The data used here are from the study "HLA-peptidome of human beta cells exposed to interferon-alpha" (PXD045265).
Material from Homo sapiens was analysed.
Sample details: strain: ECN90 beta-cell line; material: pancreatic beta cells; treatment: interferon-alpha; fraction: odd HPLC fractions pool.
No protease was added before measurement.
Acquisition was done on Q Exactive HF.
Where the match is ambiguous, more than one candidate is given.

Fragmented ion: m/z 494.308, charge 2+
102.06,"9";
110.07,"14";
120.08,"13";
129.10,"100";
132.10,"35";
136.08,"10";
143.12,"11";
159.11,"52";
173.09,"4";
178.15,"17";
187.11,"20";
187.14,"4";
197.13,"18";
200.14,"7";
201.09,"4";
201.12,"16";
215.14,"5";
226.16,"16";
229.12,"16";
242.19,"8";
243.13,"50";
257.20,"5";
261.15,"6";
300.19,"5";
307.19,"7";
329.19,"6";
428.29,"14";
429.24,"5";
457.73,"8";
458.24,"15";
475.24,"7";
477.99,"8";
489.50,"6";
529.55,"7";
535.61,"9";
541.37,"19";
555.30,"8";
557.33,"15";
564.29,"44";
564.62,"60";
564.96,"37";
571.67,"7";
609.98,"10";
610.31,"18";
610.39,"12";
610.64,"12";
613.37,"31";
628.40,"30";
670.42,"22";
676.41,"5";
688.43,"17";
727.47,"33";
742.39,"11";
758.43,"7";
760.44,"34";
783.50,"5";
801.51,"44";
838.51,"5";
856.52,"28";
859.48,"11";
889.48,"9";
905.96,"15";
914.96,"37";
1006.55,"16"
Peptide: SVLKSLVEI [95%]
Formula: C45H82N10O14 | Bond coverage: 6 of 8 | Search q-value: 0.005 | Source protein: Importin-5 (IPO5, O00410) | Residues: 235-243 | Species: Homo sapiens | Order not fixed by the main ion series: S1-V2, S5-L6
Peak labels:
mz,ion
132.10,y1
261.15,y2
688.43,y6
801.51,y7
187.11,b2
300.19,b3
428.29,b4
628.40,b6
727.47,b7
856.52,b8
243.13,y2-H2O
670.42,y6-H2O
783.50,y7-H2O
610.39,b6-H2O
838.51,b8-H2O
159.11,a2
429.24,internal SLVE
102.06,imm(E)